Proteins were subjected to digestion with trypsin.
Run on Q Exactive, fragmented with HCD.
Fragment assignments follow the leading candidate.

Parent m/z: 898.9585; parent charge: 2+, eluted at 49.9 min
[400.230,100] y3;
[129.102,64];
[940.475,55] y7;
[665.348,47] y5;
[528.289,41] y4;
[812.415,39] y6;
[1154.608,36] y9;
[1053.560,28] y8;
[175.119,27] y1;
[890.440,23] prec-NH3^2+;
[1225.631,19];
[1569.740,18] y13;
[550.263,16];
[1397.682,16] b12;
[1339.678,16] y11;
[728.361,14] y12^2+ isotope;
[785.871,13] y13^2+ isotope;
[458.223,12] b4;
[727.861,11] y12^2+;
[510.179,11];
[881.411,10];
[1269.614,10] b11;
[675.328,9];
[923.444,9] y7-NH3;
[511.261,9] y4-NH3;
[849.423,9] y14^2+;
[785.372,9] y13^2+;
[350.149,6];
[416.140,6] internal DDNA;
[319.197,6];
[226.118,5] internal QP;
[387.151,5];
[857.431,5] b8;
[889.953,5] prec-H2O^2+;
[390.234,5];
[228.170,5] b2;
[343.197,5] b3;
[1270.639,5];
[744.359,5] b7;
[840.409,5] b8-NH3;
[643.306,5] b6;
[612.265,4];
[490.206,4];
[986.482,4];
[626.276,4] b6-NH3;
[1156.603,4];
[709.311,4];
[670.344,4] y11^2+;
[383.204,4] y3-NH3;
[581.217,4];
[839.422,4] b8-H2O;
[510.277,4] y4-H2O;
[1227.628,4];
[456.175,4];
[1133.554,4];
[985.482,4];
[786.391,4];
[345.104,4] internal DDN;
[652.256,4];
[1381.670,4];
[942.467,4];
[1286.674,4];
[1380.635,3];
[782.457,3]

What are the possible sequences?
VKDDNATIQFHQPQR
Certainty: near certain